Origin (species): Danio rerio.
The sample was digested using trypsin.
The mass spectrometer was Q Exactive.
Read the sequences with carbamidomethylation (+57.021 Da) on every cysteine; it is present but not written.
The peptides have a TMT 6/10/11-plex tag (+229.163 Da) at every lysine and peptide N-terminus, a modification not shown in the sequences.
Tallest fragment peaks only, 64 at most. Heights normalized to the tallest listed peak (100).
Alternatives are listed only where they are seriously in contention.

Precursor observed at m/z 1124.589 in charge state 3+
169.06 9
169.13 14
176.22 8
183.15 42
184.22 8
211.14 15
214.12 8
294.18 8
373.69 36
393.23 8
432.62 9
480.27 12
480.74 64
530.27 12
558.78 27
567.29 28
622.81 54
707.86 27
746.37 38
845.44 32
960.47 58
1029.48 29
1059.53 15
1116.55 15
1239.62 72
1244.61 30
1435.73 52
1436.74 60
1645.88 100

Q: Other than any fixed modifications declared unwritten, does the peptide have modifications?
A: The answer is no.

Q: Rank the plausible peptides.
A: YSHEVDVGQIGVNVPIPVPLPMFSFTGSR [99%]

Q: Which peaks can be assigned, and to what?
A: int PI-CO = 183.15, int PI = 211.14, int VN = 214.12, int PVP = 294.18, b4++ = 373.69, b1 = 393.23, b2 = 480.27, b6++ = 480.74, b7++ = 530.27, b8++ = 558.78, y5 = 567.29, b9++ = 622.81, b11++ = 707.86, b4 = 746.37, b5 = 845.44, b6 = 960.47, y9 = 1029.48, b7 = 1059.53, b8 = 1116.55, y11 = 1239.62, b9 = 1244.61, y13 = 1435.73, y13 13C = 1436.74, y15 = 1645.88

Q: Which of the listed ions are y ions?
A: y5, y9, y11, y13 and y15.

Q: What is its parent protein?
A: Methylmalonate-semialdehyde/malonate-semialdehyde dehydrogenase [acylating], mitochondrial (aldh6a1, Q6DHT4), residues 450 to 478.

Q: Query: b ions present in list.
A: b1, b2, b4, b5, b6, b7, b8, b9 and b11.